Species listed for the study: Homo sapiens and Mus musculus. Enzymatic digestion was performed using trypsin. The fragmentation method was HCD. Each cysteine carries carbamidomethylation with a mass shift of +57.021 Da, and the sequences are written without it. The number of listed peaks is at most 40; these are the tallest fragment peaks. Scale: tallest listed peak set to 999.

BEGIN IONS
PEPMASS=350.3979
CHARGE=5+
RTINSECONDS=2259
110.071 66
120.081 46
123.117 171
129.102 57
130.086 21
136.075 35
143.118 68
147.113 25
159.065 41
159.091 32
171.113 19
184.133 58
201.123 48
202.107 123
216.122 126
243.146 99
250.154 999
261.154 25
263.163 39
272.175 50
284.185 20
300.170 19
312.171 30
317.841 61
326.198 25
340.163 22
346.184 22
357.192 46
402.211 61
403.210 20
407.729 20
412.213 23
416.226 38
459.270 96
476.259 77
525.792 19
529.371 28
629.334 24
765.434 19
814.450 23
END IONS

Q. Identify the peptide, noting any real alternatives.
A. WIGLDLVHGKPRDNK (confident)

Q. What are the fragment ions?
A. 147.11: y1 +K | 261.15: y2 +N | 629.33: y5 +PRD | 814.45: y7 +GK | 407.73: y7^2 | 476.26: y8^2 +H | 317.84: y8^3 | 525.79: y9^2 +V | 300.17: b2 +WI | 357.19: b3 +G | 129.10: y1-H2O | 130.09: y1-NH3 | 243.15: y2-H2O | 272.18: a2 | 110.07: immonium H | 159.09: immonium W

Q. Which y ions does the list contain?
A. y1, y2, y5, y7, y8 and y9.

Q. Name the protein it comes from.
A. T-complex protein 1 subunit alpha (Tcp1, P11983, Mus musculus), residues 485 to 499.